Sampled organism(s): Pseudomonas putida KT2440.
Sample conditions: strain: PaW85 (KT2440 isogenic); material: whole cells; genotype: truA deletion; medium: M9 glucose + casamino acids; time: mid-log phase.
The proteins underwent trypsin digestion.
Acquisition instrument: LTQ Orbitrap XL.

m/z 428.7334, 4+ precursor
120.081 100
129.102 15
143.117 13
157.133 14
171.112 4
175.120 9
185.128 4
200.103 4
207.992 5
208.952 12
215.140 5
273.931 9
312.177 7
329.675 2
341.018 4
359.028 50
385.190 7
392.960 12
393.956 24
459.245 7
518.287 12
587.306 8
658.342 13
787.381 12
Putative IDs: {"AIKELAEGIEAQFHR": "99%"}
Mods: none | Molecular formula: C76H122N22O23 | Theoretical neutral mass: 1710.9053 Da | Share of listed intensity explained: 58% | Protein match: ATPase (PP_2032, Q88LA3) | Location: 51-65 | Taxon: Pseudomonas putida
Matched peaks:
120.081	imm. F
143.117	int. GI-CO
157.133	a2
171.112	int. GI
175.120	y1
185.128	b2
200.103	int. AQ
312.177	y2
329.675	y5++
385.190	y6-H2O++
459.245	y3
587.306	y4
658.342	y5
787.381	y6